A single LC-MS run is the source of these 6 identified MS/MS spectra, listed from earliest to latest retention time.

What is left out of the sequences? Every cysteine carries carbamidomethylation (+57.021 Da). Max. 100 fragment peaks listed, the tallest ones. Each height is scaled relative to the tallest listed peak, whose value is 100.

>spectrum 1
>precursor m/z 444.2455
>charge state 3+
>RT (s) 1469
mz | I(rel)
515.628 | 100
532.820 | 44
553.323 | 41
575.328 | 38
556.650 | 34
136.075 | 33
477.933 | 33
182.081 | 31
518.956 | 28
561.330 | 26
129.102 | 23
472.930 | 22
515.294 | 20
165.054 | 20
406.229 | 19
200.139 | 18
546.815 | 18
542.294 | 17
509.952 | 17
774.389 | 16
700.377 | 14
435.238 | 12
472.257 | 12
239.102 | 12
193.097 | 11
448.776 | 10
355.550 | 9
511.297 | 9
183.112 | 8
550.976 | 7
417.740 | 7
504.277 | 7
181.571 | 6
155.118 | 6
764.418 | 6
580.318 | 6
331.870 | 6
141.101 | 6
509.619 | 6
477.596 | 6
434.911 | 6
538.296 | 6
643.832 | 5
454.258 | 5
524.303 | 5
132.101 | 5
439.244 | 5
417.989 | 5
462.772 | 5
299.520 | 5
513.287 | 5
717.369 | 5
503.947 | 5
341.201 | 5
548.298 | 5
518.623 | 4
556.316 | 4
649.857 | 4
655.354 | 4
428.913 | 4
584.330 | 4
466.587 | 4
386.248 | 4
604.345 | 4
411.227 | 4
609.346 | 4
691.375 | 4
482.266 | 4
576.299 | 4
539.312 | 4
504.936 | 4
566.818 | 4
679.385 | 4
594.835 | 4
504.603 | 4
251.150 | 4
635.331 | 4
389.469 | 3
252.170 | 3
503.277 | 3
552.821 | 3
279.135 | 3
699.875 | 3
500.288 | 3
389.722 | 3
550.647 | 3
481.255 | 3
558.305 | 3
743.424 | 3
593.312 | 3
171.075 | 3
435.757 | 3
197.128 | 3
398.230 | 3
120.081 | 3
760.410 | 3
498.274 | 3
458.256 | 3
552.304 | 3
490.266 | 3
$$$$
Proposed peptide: RTKGPDRLPAGY [99%]
Elemental formula: C58H95N19O17
Cleavages seen: 7 of 11
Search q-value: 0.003
Observed mass: 1329.715 Da
Identified fragments: 136.075 is immonium Y | 182.081 is y1 | 239.102 is y2 | 386.248 is b3 | 406.229 is b7(2+) | 454.258 is b8-17(2+) | 462.772 is b8(2+) | 511.297 is b9(2+) | 546.815 is b10(2+) | 566.818 is b11-17(2+) | 575.328 is b11(2+) | 655.354 is b6

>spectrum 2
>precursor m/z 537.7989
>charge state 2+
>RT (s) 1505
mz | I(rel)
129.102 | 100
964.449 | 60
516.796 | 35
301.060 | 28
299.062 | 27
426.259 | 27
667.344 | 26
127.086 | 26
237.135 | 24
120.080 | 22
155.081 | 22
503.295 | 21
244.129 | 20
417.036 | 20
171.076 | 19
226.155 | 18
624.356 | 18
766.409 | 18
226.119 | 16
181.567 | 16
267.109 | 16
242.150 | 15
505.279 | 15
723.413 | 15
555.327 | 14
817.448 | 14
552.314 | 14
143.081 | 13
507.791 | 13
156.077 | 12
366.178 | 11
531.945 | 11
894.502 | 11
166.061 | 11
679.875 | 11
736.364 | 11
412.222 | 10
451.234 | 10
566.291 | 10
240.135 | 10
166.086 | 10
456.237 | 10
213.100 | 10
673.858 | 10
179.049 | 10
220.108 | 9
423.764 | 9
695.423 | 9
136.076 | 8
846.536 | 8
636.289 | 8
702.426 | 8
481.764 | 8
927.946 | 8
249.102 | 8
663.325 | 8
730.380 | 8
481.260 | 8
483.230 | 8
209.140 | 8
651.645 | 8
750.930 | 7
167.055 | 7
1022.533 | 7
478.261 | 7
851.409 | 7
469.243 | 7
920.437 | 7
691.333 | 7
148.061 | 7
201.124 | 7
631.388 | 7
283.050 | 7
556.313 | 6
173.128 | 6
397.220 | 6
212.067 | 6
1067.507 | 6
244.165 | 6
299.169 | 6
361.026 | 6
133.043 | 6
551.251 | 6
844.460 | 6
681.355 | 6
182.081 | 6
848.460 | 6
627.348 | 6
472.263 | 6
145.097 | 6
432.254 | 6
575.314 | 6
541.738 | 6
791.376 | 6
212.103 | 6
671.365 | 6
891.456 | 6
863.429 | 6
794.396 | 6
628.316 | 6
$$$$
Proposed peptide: SGLDAKASGRL [90%]
Elemental formula: C44H79N15O16
Cleavages seen: 6 of 10
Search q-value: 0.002
Observed mass: 1073.583 Da
Identified fragments: 240.135 is b3-18 | 432.254 is y4 | 503.295 is y5 | 631.388 is y6 | 702.426 is y7 | 730.380 is b8 | 817.448 is y8

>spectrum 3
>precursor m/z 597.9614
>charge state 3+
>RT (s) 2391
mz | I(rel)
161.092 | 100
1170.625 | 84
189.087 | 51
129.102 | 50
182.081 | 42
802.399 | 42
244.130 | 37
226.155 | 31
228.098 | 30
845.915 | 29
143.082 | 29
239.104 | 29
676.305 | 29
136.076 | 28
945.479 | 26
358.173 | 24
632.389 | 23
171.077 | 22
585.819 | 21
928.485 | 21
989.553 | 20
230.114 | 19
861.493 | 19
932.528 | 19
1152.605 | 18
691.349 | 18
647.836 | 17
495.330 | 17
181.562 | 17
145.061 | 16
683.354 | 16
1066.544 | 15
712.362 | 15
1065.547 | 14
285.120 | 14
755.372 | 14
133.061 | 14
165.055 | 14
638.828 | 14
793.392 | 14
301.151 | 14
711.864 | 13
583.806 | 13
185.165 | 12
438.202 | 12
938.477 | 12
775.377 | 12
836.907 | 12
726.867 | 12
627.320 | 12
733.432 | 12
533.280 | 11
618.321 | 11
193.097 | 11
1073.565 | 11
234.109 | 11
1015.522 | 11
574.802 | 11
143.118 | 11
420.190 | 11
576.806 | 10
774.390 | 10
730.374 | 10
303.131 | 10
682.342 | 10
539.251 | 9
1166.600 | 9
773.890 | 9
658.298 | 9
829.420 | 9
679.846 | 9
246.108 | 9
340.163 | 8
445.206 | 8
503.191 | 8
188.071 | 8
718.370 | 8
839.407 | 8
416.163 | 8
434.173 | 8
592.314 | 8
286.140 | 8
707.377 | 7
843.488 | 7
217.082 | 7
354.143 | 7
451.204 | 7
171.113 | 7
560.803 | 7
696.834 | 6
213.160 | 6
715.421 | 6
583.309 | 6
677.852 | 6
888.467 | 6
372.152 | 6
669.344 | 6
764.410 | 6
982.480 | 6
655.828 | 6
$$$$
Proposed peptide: TSGSTGMPKGIVHTQAGY [99%]
Elemental formula: C76H122N22O26S
Cleavages seen: 15 of 17
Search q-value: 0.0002
Observed mass: 1790.862 Da
Identified fragments: 136.076 is immonium Y | 143.118 is internal GI-28 | 145.061 is internal SG | 161.092 is a2 | 171.077 is b2-18 | 171.113 is internal GI | 182.081 is y1 | 185.165 is internal IV-28 | 189.087 is b2 | 213.160 is internal IV | 226.155 is internal PK | 228.098 is b3-18 | 230.114 is internal TQ | 239.104 is y2 | 246.108 is b3 | 301.151 is internal TQA | 303.131 is internal GSTG | 358.173 is internal TQAG | 420.190 is y4-18 | 438.202 is y4 | 495.330 is internal PKGIV | 539.251 is y5 | 576.806 is y11-18(2+) | 585.819 is y11(2+) | 618.321 is b13-18(2+) | 627.320 is b13(2+) | 632.389 is internal PKGIVH | 658.298 is y6-18 | 676.305 is y6 | 677.852 is b14(2+) | 679.846 is y13(2+) | 730.374 is y14(2+) | 773.890 is y15(2+) | 774.390 is y15(2+) isotope | 775.377 is y7 | 793.392 is y16-18(2+) | 802.399 is y16(2+) | 836.907 is y17-18(2+) | 845.915 is y17(2+) | 888.467 is y8 | 945.479 is y9 | 1073.565 is y10 | 1152.605 is y11-18 | 1170.625 is y11

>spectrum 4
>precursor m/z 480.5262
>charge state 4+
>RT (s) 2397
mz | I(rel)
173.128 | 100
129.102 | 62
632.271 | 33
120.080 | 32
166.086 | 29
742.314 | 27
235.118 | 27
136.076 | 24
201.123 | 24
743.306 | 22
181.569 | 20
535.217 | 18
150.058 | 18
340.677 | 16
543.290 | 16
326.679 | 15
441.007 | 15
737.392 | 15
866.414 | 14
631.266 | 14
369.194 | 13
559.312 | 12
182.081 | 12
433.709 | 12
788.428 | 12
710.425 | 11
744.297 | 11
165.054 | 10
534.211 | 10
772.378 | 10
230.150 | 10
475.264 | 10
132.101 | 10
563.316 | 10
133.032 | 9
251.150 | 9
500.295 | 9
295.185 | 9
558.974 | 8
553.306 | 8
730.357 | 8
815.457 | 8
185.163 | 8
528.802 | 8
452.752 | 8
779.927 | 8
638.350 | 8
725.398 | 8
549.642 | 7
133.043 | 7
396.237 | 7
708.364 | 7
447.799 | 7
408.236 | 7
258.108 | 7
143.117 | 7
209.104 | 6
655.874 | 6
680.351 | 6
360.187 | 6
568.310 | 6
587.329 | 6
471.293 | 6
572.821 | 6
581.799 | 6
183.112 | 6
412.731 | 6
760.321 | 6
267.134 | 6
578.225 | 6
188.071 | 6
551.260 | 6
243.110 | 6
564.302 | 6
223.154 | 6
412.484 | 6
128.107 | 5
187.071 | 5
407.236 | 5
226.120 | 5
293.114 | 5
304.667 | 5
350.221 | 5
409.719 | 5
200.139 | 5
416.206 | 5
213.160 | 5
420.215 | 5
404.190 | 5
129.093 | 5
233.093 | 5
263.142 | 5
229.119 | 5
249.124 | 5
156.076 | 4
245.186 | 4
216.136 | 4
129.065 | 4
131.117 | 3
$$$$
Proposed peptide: TVRADHGEPIGRGTKVIL [90%]
Elemental formula: C83H143N27O25
Cleavages seen: 8 of 17
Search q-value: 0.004
Observed mass: 1918.076 Da
Identified fragments: 132.101 is y1 | 173.128 is a2 | 183.112 is b2-18 | 201.123 is b2 | 245.186 is y2 | 263.142 is b5-18(2+) | 340.677 is b6(2+) | 360.187 is b7-18(2+) | 369.194 is b7(2+) | 433.709 is b8(2+) | 543.290 is b5 | 558.974 is b16(3+) | 559.312 is b16(3+) isotope | 680.351 is b6 | 788.428 is b15(2+) | 866.414 is b8

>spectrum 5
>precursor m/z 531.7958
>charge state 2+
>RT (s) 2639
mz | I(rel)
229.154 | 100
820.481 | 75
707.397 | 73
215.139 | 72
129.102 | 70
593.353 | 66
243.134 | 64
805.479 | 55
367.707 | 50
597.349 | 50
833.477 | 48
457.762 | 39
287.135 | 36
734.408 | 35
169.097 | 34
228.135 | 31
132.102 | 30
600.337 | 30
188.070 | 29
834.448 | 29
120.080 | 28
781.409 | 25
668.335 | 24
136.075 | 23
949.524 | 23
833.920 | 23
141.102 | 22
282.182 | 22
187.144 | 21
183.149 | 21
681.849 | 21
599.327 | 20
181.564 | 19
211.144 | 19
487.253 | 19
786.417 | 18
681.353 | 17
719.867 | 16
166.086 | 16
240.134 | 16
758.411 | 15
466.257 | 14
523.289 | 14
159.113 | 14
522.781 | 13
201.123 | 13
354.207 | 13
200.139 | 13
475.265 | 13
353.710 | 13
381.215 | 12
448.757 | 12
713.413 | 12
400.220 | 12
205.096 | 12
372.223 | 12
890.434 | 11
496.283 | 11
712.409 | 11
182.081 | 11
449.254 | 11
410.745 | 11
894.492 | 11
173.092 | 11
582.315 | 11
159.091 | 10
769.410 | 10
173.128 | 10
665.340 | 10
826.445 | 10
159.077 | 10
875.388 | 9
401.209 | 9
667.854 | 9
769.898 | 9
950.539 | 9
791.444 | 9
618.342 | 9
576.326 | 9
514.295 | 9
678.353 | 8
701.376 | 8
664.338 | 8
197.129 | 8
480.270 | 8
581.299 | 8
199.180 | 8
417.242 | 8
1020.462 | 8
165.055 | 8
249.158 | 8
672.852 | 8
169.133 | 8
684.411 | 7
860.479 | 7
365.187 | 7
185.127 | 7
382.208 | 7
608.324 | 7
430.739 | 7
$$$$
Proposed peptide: APIISAEKAY [90%]
Elemental formula: C49H79N11O15
Cleavages seen: 7 of 9
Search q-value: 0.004
Observed mass: 1061.577 Da
Identified fragments: 136.075 is immonium Y | 141.102 is a2 | 169.097 is b2 | 182.081 is y1 | 282.182 is b3 | 381.215 is y3 | 382.208 is y7-18(2+) | 496.283 is y9(2+) | 522.781 is precursor-18(2+) | 523.289 is precursor-17(2+) | 581.299 is y5 | 668.335 is y6 | 781.409 is y7 | 894.492 is y8

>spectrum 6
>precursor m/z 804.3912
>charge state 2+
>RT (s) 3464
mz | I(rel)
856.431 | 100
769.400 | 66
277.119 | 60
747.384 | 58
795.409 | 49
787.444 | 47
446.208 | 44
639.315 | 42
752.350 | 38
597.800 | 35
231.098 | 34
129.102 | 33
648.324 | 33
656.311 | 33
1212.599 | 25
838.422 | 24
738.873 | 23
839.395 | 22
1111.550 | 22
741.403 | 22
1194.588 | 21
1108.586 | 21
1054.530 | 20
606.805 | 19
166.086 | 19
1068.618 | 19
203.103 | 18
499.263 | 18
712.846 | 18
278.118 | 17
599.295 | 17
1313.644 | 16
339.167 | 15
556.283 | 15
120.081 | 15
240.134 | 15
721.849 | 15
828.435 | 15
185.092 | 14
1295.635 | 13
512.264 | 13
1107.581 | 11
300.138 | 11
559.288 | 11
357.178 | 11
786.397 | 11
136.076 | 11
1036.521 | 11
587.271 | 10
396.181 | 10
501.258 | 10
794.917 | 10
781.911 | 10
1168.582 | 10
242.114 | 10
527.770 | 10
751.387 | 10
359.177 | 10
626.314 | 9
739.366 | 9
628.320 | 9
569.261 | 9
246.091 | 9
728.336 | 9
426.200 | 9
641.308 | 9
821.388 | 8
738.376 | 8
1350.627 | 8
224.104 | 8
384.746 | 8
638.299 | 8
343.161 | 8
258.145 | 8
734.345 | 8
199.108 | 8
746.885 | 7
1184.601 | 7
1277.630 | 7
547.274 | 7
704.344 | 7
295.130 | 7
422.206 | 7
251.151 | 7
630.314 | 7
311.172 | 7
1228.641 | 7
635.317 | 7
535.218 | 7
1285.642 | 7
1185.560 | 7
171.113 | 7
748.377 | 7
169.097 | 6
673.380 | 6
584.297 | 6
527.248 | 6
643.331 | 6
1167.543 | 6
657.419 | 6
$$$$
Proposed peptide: KEGFGHLSPTGTTEF [99%]
Elemental formula: C72H106N18O24
Cleavages seen: 9 of 14
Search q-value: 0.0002
Observed mass: 1606.768 Da
Identified fragments: 120.081 is immonium F | 166.086 is y1 | 171.113 is internal PT-28 | 185.092 is internal SP | 199.108 is internal PT | 203.103 is internal TT | 231.098 is internal TE | 240.134 is b2-18 | 251.151 is internal HL | 258.145 is b2 | 277.119 is y2-18 | 295.130 is y2 | 343.161 is internal SPTG | 357.178 is internal PTGT | 396.181 is y3 | 527.770 is b10(2+) | 547.274 is b11-18(2+) | 556.283 is b11(2+) | 587.271 is internal PTGTTE | 597.800 is b12-18(2+) | 606.805 is b12(2+) | 628.320 is a6 | 638.299 is b6-18 | 648.324 is b13-18(2+) | 656.311 is b6 | 712.846 is b14-18(2+) | 721.849 is b14(2+) | 734.345 is y7-18 | 741.403 is a7 | 751.387 is b7-18 | 752.350 is y7 | 769.400 is b7 | 828.435 is a8 | 838.422 is b8-18 | 856.431 is b8 | 1036.521 is b10-18 | 1054.530 is b10 | 1111.550 is b11 | 1184.601 is a12 | 1194.588 is b12-18 | 1212.599 is b12 | 1295.635 is b13-18 | 1313.644 is b13 | 1350.627 is y13

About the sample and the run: Taxonomy: Homo sapiens. Sarkosyl-insoluble, pronase-treated TDP-43 filaments dissolved in HFIP, reduced, alkylated, chymotrypsin-digested, STAGE-tip fractionated; nanoLC C18 (HSS T3) on Orbitrap Eclipse, DDA HCD MS2. The protein sample was treated with chymotrypsin for digestion. The instrument in this experiment was Orbitrap Eclipse; ions were fragmented by HCD.